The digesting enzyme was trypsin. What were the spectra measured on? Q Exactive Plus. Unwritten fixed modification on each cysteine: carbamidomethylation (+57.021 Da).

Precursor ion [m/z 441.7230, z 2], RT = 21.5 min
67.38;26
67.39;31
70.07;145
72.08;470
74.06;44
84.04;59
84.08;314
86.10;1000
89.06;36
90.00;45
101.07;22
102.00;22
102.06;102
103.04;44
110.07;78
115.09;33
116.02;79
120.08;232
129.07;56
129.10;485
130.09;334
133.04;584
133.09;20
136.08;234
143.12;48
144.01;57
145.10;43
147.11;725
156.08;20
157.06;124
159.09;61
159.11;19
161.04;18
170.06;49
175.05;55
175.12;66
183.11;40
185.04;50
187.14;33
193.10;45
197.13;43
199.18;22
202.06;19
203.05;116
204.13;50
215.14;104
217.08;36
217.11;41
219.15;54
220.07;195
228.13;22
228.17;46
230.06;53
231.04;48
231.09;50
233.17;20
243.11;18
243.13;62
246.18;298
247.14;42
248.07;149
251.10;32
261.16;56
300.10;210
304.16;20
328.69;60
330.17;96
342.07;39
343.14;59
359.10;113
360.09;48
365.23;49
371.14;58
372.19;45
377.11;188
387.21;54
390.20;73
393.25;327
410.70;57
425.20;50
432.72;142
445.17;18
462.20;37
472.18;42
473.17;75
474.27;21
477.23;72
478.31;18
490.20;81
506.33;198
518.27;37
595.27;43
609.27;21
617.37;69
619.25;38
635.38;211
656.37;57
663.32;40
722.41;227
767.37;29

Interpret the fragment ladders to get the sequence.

The precursor is at m/z 441.7230, its charge is 2+, and its neutral mass is 881.431 Da.

Take water plus a proton (19.018) as the start and read the y series from the C-terminus:
y1 147.11: +128.09 = K
y2 246.18: +99.07 = V
y3 393.25: +147.07 = F
y4 506.33: +113.08 = L/I
y5 635.38: +129.05 = E
y6 722.41: +87.03 = S
Beyond the last y ion, up to the whole peptide (MH+): 160.03 = C(+57.02)

The b ions, taken from the N-terminus, build up from a proton (1.007):
b2 248.07: +247.06 = tentatively C(+57.02) + S, order unknown
b3 377.11: +129.04 = E
b4 490.20: +113.09 = L/I
What remains between the final b ion and the whole peptide (MH+, less water)? 374.23 = a gap (residues unknown)

The matched peptide is CSEIFVK, calculated mass 881.432 Da. Telling L from I takes more than these masses.

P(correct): 0.99
Labelled peaks: 147.11: y1; 246.18: y2; 393.25: y3; 506.33: y4; 635.38: y5; 722.41: y6; 248.07: b2; 377.11: b3; 490.20: b4; 129.10: y1-H2O; 130.09: y1-NH3; 228.17: y2-H2O; 617.37: y5-H2O; 230.06: b2-H2O; 359.10: b3-H2O; 472.18: b4-H2O; 619.25: b5-H2O; 133.04: a1; 220.07: a2; 462.20: a4; 432.72: prec-H2O++; 215.14: int(EI-CO); 217.08: int(SE); 219.15: int(FV-CO); 233.17: int(IF-CO); 243.13: int(EI); 247.14: int(FV); 261.16: int(IF); 330.17: int(SEI); 372.19: int(EIF-H2O); 390.20: int(EIF); 477.23: int(SEIF); 72.08: Imm-V; 84.04: Imm-E-H2O; 84.08: Imm-K-NH3; 86.10: Imm-L/I; 102.06: Imm-E; 120.08: Imm-F